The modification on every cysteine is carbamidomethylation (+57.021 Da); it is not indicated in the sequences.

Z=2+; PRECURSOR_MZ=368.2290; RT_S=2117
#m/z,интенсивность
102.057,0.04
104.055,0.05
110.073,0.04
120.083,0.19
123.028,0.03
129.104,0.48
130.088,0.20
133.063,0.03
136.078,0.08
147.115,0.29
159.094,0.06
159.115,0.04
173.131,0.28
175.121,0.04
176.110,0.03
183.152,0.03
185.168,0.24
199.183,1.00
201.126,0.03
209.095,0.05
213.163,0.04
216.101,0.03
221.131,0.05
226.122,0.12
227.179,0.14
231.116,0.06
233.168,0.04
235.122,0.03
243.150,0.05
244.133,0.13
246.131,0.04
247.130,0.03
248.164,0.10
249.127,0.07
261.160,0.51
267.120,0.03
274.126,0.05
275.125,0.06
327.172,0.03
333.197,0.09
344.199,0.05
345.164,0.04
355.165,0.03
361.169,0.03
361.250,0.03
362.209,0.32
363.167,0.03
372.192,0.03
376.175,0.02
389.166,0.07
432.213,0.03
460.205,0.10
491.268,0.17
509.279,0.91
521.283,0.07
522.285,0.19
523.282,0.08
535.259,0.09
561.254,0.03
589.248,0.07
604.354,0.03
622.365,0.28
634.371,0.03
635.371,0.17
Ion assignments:
120.083: immonium F
130.088: y1-NH3
147.115: y1
221.131: a2
231.116: b2-H2O
249.127: b2
344.199: b3-H2O
362.209: b3
What it could be:
  TFIGGLK (prob. 65%)
  other (prob. 35%)
Precursor neutral mass: 734.443 Da

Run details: The sample: material: bacterial cells; medium: meat simulation medium; time: exponential growth phase. The proteins were cleaved with trypsin. Precursors were fragmented using HCD; instrument: Q Exactive HF-X.